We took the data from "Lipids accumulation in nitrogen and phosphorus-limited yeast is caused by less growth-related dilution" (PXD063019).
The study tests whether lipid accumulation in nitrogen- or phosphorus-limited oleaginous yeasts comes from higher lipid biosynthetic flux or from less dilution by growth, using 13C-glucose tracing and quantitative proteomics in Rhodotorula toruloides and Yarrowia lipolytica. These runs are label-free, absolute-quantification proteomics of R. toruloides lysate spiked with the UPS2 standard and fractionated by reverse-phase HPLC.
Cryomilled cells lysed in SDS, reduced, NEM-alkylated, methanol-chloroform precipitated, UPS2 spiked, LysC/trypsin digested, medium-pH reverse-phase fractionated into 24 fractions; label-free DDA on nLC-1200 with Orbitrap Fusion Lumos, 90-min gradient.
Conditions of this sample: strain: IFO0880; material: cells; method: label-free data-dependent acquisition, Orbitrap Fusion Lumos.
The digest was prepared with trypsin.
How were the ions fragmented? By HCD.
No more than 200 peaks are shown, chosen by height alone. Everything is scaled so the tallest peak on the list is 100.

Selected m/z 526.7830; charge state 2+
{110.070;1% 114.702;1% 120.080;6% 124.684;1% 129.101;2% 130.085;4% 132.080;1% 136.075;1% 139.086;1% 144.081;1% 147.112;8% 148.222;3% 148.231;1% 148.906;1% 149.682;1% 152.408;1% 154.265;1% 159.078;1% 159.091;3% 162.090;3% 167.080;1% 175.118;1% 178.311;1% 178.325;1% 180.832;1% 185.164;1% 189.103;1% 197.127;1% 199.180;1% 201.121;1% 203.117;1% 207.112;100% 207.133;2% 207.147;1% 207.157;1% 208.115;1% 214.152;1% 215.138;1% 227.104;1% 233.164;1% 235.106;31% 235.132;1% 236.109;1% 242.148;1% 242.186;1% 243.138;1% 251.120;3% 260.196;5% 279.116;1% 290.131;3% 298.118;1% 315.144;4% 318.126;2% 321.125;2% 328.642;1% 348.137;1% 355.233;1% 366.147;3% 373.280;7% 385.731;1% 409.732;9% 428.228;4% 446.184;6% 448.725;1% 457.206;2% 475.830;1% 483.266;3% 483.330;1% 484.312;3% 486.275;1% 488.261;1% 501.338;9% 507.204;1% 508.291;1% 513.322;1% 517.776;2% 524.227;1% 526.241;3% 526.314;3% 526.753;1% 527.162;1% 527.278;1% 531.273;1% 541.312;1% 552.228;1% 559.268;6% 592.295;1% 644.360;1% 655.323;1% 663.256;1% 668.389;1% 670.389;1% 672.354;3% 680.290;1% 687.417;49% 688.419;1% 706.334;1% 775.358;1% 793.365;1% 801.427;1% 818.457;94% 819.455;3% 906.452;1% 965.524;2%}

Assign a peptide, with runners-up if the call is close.
SFMWQLLK (near certain, 99%)

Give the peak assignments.
120.080 = immonium F, 129.101 = y1-H2O, 130.085 = y1-NH3, 147.112 = y1, 159.091 = immonium W, 207.112 = a2, 214.152 = int. QL-CO, 235.106 = b2, 236.109 = b2 isotope, 242.148 = int. QL, 242.186 = y2-H2O, 251.120 = int. FM-CO, 260.196 = y2, 279.116 = int. FM, 290.131 = int. MW-CO, 315.144 = int. WQ, 318.126 = int. MW, 348.137 = b3-H2O, 355.233 = int. QLL, 366.147 = b3, 373.280 = y3, 409.732 = y6++, 428.228 = int. WQL, 446.184 = int. MWQ, 483.266 = y7++, 483.330 = y4-H2O, 484.312 = y4-NH3, 501.338 = y4, 517.776 = precursor-H2O++, 524.227 = a4, 541.312 = int. WQLL, 552.228 = b4, 559.268 = int. MWQL, 663.256 = b5-NH3, 670.389 = y5-NH3, 680.290 = b5, 687.417 = y5, 688.419 = y5 isotope, 775.358 = b6-H2O, 793.365 = b6, 801.427 = y6-NH3, 818.457 = y6, 819.455 = y6 isotope, 906.452 = b7, 965.524 = y7